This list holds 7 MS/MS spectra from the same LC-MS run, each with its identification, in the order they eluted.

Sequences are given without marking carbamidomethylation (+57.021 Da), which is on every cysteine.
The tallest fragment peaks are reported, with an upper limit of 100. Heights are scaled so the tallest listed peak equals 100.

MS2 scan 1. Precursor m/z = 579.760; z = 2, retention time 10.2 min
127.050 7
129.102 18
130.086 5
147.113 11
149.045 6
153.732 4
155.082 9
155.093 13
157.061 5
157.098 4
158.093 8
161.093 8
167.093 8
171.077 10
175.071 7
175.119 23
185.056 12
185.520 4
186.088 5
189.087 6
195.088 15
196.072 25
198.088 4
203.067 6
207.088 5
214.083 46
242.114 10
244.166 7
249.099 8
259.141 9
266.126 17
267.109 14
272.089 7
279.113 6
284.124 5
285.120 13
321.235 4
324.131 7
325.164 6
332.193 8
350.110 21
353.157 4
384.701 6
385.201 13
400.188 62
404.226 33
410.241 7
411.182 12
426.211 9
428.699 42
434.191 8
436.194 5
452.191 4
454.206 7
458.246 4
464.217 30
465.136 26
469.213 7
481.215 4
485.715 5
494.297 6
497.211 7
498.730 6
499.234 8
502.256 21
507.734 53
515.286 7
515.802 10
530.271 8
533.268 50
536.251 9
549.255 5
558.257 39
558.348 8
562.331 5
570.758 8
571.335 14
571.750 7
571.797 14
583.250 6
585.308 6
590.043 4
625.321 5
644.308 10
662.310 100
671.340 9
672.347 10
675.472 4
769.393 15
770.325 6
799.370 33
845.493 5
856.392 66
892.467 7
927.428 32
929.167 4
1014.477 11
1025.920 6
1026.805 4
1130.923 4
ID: [Carbamyl]-TSAGHEEGATR - confident
Fragment assignments: 158.093 y1-NH3; 167.093 int(GH-CO); 175.119 y1; 195.088 int(GH); 214.083 b2-H2O; 249.099 int(HE-H2O); 259.141 y2-NH3; 266.126 int(AGH); 267.109 int(HE); 285.120 b3-H2O; 324.131 int(GHE); 353.157 int(SAGH); 400.188 y7++; 404.226 y4; 428.699 y8++; 464.217 y9++; 469.213 a5; 497.211 b5; 498.730 y10-H2O++; 499.234 y10-H2O++ isotope; 507.734 y10++; 533.268 y5; 570.758 prec-H2O++; 662.310 y6; 799.370 y7; 856.392 y8; 927.428 y9

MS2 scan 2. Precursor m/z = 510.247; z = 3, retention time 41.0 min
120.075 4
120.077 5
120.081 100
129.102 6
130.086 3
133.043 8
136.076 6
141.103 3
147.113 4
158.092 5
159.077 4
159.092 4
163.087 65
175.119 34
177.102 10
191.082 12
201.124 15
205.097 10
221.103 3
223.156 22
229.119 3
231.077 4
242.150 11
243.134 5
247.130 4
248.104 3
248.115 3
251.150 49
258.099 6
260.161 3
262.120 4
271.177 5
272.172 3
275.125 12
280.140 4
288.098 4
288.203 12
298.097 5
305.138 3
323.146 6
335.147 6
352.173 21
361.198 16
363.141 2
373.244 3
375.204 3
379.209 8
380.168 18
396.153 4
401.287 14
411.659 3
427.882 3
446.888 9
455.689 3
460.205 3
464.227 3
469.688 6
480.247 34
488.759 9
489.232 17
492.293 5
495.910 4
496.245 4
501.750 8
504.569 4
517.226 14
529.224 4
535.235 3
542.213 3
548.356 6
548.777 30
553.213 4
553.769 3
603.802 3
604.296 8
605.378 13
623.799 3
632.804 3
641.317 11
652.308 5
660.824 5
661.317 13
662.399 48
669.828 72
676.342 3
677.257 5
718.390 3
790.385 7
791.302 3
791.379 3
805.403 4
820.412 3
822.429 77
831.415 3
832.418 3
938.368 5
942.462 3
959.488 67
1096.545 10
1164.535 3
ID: [Carbamyl]-FGGQHHCGGFLLR - confident
Fragment assignments: 120.081 immonium F; 133.043 immonium C(cam); 158.092 y1-NH3; 163.087 a1; 175.119 y1; 177.102 int(GF-CO); 191.082 b1; 205.097 int(GF); 247.130 int(HH-CO); 248.104 b2; 262.120 int(GGF); 271.177 y2-NH3; 275.125 int(HH); 288.203 y2; 298.097 int(HC); 323.146 int(GQH); 375.204 int(GGFL); 380.168 int(GGQH); 401.287 y3; 427.882 y11+++; 446.888 y12+++; 460.205 int(GQHH); 480.247 y8++; 504.569 prec-NH3+++; 548.356 y4; 548.777 y9++; 553.213 b5-NH3; 604.296 y10-NH3++; 605.378 y5; 632.804 y11-NH3++; 641.317 y11++; 661.317 y12-NH3++; 662.399 y6; 669.828 y12++; 805.403 y7-NH3; 822.429 y7; 942.462 y8-NH3; 959.488 y8; 1096.545 y9

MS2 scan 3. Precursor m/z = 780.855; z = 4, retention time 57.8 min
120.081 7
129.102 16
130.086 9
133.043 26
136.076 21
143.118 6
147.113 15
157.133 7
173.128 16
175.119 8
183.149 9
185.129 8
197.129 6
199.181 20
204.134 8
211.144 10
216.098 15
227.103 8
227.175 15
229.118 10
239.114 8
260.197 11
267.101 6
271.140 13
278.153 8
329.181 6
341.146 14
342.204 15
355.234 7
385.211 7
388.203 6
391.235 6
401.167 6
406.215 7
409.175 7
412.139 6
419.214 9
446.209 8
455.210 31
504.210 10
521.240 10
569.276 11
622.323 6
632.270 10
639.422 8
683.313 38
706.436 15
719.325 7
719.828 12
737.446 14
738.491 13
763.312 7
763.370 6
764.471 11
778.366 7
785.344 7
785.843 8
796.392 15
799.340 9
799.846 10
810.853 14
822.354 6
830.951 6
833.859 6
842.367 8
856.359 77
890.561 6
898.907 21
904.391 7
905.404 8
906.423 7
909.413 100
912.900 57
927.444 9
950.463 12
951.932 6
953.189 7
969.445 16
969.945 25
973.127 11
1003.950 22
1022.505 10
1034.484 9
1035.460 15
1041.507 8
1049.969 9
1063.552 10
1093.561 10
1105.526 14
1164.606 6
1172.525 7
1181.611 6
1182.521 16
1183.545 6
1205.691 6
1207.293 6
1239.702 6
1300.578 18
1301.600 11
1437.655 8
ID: NARPEDLMNMQHCNLLCLPENYQMK via the M+1 peak - fairly confident
Fragment assignments: 129.102 y1-H2O; 130.086 y1-NH3; 133.043 immonium C(cam); 136.076 immonium Y; 147.113 y1; 183.149 int(LP-CO); 199.181 int(LL-CO); 211.144 int(LP); 227.103 int(PE); 227.175 int(LL); 229.118 int(DL); 278.153 y2; 341.146 int(PEN); 388.203 y3-H2O; 406.215 y3; 412.139 int(HCN); 446.209 y7-H2O++; 455.210 y7++; 504.210 int(PENY); 521.240 b9++; 569.276 y4; 632.270 int(PENYQ); 683.313 b6; 719.325 b12++; 719.828 b12++ isotope; 763.312 int(PENYQM); 796.392 b7; 799.340 b13++; 799.846 b13++ isotope; 856.359 b14++; 904.391 b15-NH3++; 905.404 b22+++; 909.413 y7; 912.900 b15++; 927.444 b8; 969.445 b16++; 969.945 b16++ isotope; 1022.505 y8; 1172.525 b10; 1182.521 y9; 1300.578 b11; 1437.655 b12

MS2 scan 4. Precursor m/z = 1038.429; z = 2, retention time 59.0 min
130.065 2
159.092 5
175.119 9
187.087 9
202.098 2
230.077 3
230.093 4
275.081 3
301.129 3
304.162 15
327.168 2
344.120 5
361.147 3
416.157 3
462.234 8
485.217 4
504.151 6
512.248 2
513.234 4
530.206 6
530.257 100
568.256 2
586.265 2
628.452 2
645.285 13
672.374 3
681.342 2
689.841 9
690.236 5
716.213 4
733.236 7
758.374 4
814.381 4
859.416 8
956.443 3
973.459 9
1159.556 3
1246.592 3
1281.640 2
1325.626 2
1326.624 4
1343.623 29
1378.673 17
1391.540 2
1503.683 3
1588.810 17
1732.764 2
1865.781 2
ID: [Carbamyl]-WNDNCPSWNTIDPEER - confident
Fragment assignments: 159.092 immonium W; 175.119 y1; 202.098 a1; 230.077 int(ND); 230.093 b1; 275.081 int(NC); 301.129 int(WN); 304.162 y2; 344.120 int(NDN); 485.217 int(PSWN); 504.151 int(NDNC); 512.248 y4-H2O; 513.234 y4-NH3; 530.257 y4; 586.265 int(PSWNT); 645.285 y5; 716.213 b5-NH3; 733.236 b5; 758.374 y6; 859.416 y7; 973.459 y8; 1343.623 y11

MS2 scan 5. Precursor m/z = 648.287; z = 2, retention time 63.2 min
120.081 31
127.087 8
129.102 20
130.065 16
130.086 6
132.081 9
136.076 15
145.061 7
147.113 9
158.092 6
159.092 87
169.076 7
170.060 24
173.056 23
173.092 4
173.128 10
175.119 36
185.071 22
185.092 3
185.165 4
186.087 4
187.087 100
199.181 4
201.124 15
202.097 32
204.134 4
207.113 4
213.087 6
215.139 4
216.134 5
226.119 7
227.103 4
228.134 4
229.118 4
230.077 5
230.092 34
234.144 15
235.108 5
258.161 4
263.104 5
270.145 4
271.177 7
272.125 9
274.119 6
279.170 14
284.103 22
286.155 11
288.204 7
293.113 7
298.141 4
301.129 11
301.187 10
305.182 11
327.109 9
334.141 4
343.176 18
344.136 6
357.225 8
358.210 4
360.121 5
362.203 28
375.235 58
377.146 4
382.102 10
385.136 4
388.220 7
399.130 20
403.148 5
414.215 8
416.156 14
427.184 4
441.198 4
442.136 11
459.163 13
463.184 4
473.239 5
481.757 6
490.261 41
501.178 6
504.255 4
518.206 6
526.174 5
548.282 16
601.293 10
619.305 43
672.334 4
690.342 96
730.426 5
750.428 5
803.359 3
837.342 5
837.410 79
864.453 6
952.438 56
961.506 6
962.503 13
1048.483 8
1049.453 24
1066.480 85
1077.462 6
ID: [Carbamyl]-WNDFAEDSLR - confident
Fragment assignments: 120.081 immonium F; 158.092 y1-NH3; 159.092 immonium W; 173.128 int(SL-CO); 175.119 y1; 201.124 int(SL); 202.097 a1; 230.077 int(ND); 230.092 b1; 235.108 int(DF-CO); 263.104 int(DF); 271.177 y2-NH3; 288.204 y2; 327.109 b2-NH3; 334.141 int(DFA); 344.136 b2; 357.225 y3-H2O; 358.210 y3-NH3; 375.235 y3; 377.146 int(NDF); 403.148 int(AEDS); 442.136 b3-NH3; 459.163 b3; 463.184 int(DFAE); 473.239 y4-NH3; 490.261 y4; 601.293 y5-H2O; 619.305 y5; 672.334 y6-H2O; 690.342 y6; 837.410 y7; 952.438 y8; 1049.453 y9-NH3; 1066.480 y9

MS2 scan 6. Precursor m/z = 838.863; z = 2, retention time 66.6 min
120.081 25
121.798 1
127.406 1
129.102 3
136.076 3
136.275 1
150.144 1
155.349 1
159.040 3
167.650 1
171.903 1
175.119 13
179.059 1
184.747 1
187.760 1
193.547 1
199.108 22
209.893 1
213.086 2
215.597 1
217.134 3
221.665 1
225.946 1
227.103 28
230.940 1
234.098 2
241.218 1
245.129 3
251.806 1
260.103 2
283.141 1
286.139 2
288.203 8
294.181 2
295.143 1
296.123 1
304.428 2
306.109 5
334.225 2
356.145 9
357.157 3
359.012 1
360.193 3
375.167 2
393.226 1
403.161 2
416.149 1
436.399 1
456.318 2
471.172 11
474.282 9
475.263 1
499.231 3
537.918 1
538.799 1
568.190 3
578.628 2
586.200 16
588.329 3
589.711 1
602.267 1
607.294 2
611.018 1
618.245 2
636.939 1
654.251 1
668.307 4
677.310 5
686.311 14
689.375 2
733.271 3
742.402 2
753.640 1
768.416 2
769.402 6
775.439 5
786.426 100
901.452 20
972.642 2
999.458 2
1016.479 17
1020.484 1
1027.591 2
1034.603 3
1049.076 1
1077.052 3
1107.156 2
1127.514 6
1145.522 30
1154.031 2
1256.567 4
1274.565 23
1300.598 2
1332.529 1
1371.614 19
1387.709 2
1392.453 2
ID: [Carbamyl]-DFPEEDDPTNWLR - confident
Fragment assignments: 120.081 immonium F; 159.040 b1; 175.119 y1; 199.108 int(PT); 213.086 int(DP); 217.134 int(FP-CO); 227.103 int(PE); 245.129 int(FP); 288.203 y2; 306.109 b2; 356.145 int(PEE); 375.167 a3; 403.161 b3; 471.172 int(PEED); 474.282 y3; 499.231 int(PTNW); 586.200 int(PEEDD); 588.329 y4; 677.310 y11-H2O++; 686.311 y11++; 689.375 y5; 768.416 y6-H2O; 769.402 y6-NH3; 786.426 y6; 901.452 y7; 999.458 y8-NH3; 1016.479 y8; 1127.514 y9-H2O; 1145.522 y9; 1274.565 y10; 1371.614 y11

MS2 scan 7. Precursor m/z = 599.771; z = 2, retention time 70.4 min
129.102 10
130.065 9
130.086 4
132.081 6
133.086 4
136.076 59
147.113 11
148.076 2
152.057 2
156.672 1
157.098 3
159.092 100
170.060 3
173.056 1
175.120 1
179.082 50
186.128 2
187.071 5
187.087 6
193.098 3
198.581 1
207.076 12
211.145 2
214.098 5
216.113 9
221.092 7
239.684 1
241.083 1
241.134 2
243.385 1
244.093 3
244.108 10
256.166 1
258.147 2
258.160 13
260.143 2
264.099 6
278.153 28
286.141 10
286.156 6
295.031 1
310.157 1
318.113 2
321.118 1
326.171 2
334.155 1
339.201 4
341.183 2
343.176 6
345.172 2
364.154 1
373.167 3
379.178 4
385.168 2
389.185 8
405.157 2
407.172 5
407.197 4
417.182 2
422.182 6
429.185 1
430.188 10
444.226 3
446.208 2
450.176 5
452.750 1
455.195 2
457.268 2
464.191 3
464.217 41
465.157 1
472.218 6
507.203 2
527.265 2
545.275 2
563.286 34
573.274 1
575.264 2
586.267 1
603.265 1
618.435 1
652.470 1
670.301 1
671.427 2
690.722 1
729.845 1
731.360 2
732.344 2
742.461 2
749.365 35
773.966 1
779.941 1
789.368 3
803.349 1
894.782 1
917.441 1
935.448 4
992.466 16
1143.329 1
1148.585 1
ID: [Carbamyl]-YGWWVGEMK - confident
Fragment assignments: 129.102 y1-H2O; 130.086 y1-NH3; 136.076 immonium Y; 147.113 y1; 157.098 int(VG); 159.092 immonium W; 179.082 a1; 187.071 int(GE); 207.076 b1; 216.113 int(GW-CO); 244.108 int(GW); 258.160 int(WV-CO); 260.143 y2-H2O; 264.099 b2; 278.153 y2; 286.141 int(VGE); 286.156 int(WV); 318.113 int(GEM); 343.176 int(WVG); 345.172 int(WW-CO); 373.167 int(WW); 389.185 y3-H2O; 407.197 y3; 417.182 int(VGEM); 422.182 a3; 430.188 int(GWW); 446.208 y4-H2O; 450.176 b3; 464.217 y4; 472.218 int(WVGE); 545.275 y5-H2O; 563.286 y5; 731.360 y6-H2O; 732.344 y6-NH3; 749.365 y6; 917.441 y7-H2O; 935.448 y7; 992.466 y8

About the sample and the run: Source organism: Homo sapiens. Recorded for this sample: clinical group: histologically normal; time: adult; material: monocytes; extract: basic reversed-phase peptide fractionation; method: basic reversed-phase fractionation, LTQ Orbitrap Elite; fraction: 19. Peptides were generated by digestion with trypsin. The spectra were recorded with HCD fragmentation.